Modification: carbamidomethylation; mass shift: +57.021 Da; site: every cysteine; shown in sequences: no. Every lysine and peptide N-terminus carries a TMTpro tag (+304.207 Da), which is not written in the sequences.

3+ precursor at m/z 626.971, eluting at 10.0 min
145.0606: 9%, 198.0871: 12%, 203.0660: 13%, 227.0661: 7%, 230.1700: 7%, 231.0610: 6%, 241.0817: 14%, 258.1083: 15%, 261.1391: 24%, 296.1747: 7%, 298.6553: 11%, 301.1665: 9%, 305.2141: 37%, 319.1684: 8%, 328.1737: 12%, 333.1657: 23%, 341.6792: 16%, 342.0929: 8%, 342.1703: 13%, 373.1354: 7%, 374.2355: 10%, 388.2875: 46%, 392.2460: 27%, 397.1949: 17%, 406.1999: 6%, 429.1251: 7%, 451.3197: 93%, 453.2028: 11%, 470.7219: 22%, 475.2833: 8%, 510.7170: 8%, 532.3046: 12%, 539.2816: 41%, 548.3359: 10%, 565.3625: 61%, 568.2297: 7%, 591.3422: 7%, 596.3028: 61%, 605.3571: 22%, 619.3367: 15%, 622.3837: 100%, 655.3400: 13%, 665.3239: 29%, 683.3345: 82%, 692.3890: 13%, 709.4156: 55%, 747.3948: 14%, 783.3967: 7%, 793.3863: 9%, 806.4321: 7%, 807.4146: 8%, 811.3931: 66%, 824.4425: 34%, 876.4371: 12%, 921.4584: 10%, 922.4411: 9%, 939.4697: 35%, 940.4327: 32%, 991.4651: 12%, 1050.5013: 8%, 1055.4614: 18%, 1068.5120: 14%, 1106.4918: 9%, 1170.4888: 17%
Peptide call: SM[Oxidation]GSQEDDSGNK, high
Modified residues: oxidation on M2; Matched intensity: 76%; Backbone bonds with an ion: 11 of 11; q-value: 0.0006; Protein match: COP9 signalosome complex subunit 3 (Cops3, O88543); Location: 407-418; Species: Mus musculus
Peak identities: 145.0606 is internal-GS, 203.0660 is internal-DS, 231.0610 is internal-DD, 258.1083 is internal-QE, 305.2141 is whole tag, 373.1354 is internal-QED, 392.2460 is b1, 451.3197 is y1, 475.2833 is b2-CH4SO, 532.3046 is b3-CH4SO, 539.2816 is b2, 548.3359 is y2-NH3, 565.3625 is y2, 596.3028 is b3, 605.3571 is y3-NH3, 619.3367 is b4-CH4SO, 622.3837 is y3, 655.3400 is a4, 665.3239 is b4-H2O, 683.3345 is b4, 692.3890 is y4-NH3, 709.4156 is y4, 747.3948 is b5-CH4SO, 783.3967 is a5, 793.3863 is b5-H2O, 806.4321 is y5-H2O, 807.4146 is y5-NH3, 811.3931 is b5, 824.4425 is y5, 876.4371 is b6-CH4SO, 921.4584 is y6-H2O, 939.4697 is y6, 940.4327 is b6, 991.4651 is b7-CH4SO, 1050.5013 is y7-H2O, 1055.4614 is b7, 1068.5120 is y7, 1106.4918 is b8-CH4SO, 1170.4888 is b8

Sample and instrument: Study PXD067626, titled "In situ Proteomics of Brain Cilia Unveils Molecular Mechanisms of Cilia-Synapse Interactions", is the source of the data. The sample was obtained from Mus musculus. Recorded for this sample: extract: streptavidin-enriched biotinylated proteins; fraction: fraction 1. Protease: trypsin. Peptide fragmentation: HCD.